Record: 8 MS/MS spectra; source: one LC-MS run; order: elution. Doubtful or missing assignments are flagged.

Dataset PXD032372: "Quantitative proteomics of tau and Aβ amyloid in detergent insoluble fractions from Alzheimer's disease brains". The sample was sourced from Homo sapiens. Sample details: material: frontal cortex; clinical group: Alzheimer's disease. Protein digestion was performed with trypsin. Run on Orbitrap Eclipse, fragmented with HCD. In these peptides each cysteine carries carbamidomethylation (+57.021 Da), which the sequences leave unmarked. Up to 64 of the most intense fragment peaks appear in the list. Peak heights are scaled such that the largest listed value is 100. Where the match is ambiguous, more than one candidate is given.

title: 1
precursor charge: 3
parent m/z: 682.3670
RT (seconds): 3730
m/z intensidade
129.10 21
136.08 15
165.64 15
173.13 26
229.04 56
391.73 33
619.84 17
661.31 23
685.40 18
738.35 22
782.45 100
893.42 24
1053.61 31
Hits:
#1 QHQGGLGSQVSALPPNSLVR - 60%
Fragment assignments:
m/z 685.40: y6+
m/z 782.45: y7+
m/z 391.73: y7++
m/z 1053.61: y10+
m/z 893.42: b9+
m/z 661.31: b7-NH3+

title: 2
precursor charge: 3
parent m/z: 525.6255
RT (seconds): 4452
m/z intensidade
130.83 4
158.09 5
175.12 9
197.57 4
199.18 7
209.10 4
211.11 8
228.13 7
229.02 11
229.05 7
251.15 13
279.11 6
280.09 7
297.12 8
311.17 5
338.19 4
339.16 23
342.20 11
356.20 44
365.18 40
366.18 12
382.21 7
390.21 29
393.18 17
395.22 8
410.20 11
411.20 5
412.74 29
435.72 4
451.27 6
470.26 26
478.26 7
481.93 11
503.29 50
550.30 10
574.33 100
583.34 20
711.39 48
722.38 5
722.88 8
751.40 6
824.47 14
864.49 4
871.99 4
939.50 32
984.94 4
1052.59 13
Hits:
#1 LN(-nh3)QALLDLHALGSAR - 40%
#2 LNQ(-nh3)ALLDLHALGSAR - 35%
Fragment assignments, assuming the first:
m/z 175.12: y1+
m/z 390.21: y4+
m/z 503.29: y5+
m/z 574.33: y6+
m/z 711.39: y7+
m/z 356.20: y7++
m/z 824.47: y8+
m/z 412.74: y8++
m/z 939.50: y9+
m/z 470.26: y9++
m/z 1052.59: y10+
m/z 583.34: y11++
m/z 211.11: b2+
m/z 339.16: b3+
m/z 410.20: b4+
m/z 751.40: b7+
m/z 158.09: y1-NH3+
m/z 722.88: y14-NH3++
m/z 393.18: b4-NH3+
m/z 311.17: a3+
m/z 382.21: a4+
m/z 209.10: internal HA
m/z 251.15: internal LH
m/z 297.12: internal N(-nh3)QA
m/z 342.20: internal LLD
m/z 366.18: internal DLH

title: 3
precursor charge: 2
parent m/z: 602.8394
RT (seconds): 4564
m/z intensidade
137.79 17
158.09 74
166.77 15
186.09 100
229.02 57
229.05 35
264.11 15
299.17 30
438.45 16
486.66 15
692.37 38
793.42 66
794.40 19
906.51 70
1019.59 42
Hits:
#1 GQLIIM(ox)ETRK - 80%
Fragment assignments:
m/z 793.42: y6+
m/z 906.51: y7+
m/z 1019.59: y8+
m/z 186.09: b2+
m/z 299.17: b3+
m/z 158.09: a2+

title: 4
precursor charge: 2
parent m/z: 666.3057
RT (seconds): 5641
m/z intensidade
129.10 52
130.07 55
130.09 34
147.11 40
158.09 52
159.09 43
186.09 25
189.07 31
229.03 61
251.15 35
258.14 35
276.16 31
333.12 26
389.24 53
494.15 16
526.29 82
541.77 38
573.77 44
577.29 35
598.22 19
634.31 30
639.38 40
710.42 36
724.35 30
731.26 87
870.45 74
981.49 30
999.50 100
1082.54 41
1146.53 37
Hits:
#1 NAM(ox)ECALHLEK - 99%
Mass error: -3.1 ppm | Bonds covered: 9 of 10
Fragment assignments:
m/z 147.11: y1+
m/z 276.16: y2+
m/z 389.24: y3+
m/z 526.29: y4+
m/z 639.38: y5+
m/z 710.42: y6+
m/z 870.45: y7+
m/z 999.50: y8+
m/z 1146.53: y9+
m/z 573.77: y9++
m/z 186.09: b2+
m/z 333.12: b3+
m/z 129.10: y1-H2O+
m/z 130.09: y1-NH3+
m/z 258.14: y2-H2O+
m/z 981.49: y8-H2O+
m/z 1082.54: y9-CH4SO+
m/z 158.09: a2+
m/z 634.31: prec-CH4SO++
m/z 251.15: internal LH

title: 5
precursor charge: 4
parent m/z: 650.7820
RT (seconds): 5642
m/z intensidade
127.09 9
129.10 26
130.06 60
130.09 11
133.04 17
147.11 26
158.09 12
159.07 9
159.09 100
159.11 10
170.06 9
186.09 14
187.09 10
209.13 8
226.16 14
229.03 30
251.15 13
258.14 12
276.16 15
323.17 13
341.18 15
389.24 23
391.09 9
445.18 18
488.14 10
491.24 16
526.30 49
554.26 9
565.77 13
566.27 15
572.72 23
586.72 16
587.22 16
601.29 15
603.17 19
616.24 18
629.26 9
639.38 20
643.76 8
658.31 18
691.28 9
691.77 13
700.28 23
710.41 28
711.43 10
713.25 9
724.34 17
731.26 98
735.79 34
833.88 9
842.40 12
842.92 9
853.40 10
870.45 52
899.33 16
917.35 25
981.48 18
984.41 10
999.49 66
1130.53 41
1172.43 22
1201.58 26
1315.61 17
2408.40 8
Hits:
#1 KPDCDDWES(-h2o)GLNAMECALHLEK - 70%
#2 KPDCDDWE(-h2o)SGLNAMECALHLEK - 15%
Fragment assignments, assuming the first:
m/z 147.11: y1+
m/z 276.16: y2+
m/z 389.24: y3+
m/z 526.30: y4+
m/z 639.38: y5+
m/z 710.41: y6+
m/z 870.45: y7+
m/z 999.49: y8+
m/z 1130.53: y9+
m/z 565.77: y9++
m/z 1201.58: y10+
m/z 601.29: y10++
m/z 1315.61: y11+
m/z 658.31: y11++
m/z 842.40: y15++
m/z 226.16: b2+
m/z 341.18: b3+
m/z 616.24: b5+
m/z 731.26: b6+
m/z 917.35: b7+
m/z 1172.43: b10+
m/z 586.72: b10++
m/z 700.28: b12++
m/z 735.79: b13++
m/z 129.10: y1-H2O+
m/z 130.09: y1-NH3+
m/z 258.14: y2-H2O+
m/z 981.48: y8-H2O+
m/z 491.24: y8-H2O++
m/z 833.88: y15-NH3++
m/z 209.13: b2-NH3+
m/z 323.17: b3-H2O+
m/z 713.25: b6-H2O+
m/z 899.33: b7-H2O+
m/z 691.28: b12-H2O++
m/z 691.77: b12-NH3++
m/z 158.09: internal NA-CO
m/z 186.09: internal NA
m/z 251.15: internal LH
m/z 391.09: internal DCD
m/z 488.14: internal PDCD
m/z 603.17: internal PDCDD
m/z 133.04: C(cam) immonium
m/z 159.09: W immonium
m/z 566.27: y9++ 13C
m/z 587.22: b10++ 13C

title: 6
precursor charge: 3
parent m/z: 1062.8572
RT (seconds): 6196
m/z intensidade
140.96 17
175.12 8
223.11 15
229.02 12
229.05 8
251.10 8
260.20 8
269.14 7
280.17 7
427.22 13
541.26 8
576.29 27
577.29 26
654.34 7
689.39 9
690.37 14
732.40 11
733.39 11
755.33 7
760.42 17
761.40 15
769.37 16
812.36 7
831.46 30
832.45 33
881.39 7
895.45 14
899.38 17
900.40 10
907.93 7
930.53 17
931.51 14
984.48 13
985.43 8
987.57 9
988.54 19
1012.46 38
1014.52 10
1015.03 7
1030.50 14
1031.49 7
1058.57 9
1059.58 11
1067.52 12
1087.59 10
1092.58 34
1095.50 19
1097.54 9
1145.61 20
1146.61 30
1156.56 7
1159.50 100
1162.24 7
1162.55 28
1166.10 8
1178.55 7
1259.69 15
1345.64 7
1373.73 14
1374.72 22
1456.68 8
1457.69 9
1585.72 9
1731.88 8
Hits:
#1 RSYSSSSGSLM(ox)PSLENLDLSQVAAISN(deam)DLK - 80%
#2 RSYSSSSGSLM(ox)PSLENLDLSQ(deam)VAAISNDLK - 10%
Fragment assignments, assuming the first:
m/z 260.20: y2+
m/z 577.29: y5+
m/z 690.37: y6+
m/z 761.40: y7+
m/z 832.45: y8+
m/z 931.51: y9+
m/z 1059.58: y10+
m/z 1146.61: y11+
m/z 1259.69: y12+
m/z 1374.72: y13+
m/z 1014.52: y19++
m/z 755.33: b7+
m/z 812.36: b8+
m/z 899.38: b9+
m/z 1012.46: b10+
m/z 1159.50: b11+
m/z 1456.68: b14+
m/z 1585.72: b15+
m/z 881.39: b9-H2O+
m/z 984.48: a10+
m/z 223.11: internal SY-CO
m/z 251.10: internal SY
m/z 541.26: internal PSLEN
m/z 1457.69: b14+ 13C

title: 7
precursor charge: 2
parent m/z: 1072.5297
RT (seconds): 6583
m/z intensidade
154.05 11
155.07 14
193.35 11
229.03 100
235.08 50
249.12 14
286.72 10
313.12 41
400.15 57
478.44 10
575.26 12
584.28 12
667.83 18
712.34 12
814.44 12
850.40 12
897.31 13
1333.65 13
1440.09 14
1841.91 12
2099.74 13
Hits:
#1 GIGTVTFEQSIEAVQAISM(ox)F - 90%
Mass error: -2.7 ppm | Bonds covered: 5 of 19
Fragment assignments:
m/z 313.12: y2+
m/z 400.15: y3+
m/z 584.28: y5+
m/z 712.34: y6+
m/z 1333.65: b13+
m/z 249.12: y2-CH4SO+

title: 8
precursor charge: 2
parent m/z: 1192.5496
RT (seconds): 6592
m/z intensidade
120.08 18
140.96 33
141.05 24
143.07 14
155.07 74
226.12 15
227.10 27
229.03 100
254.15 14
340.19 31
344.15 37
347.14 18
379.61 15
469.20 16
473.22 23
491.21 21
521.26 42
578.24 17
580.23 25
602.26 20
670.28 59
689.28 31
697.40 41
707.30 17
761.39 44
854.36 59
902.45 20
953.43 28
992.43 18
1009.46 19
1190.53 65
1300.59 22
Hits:
#1 DLDFSEFVIQPQNESNPELY - 90%
Mass error: -0.4 ppm | Bonds covered: 8 of 19
Fragment assignments:
m/z 521.26: y4+
m/z 1190.53: y10+
m/z 344.15: b3+
m/z 491.21: b4+
m/z 578.24: b5+
m/z 707.30: b6+
m/z 854.36: b7+
m/z 953.43: b8+
m/z 1300.59: y11-H2O+
m/z 689.28: b6-H2O+
m/z 340.19: internal PEL
m/z 469.20: internal PQNE
m/z 670.28: internal PQNESN
m/z 120.08: F immonium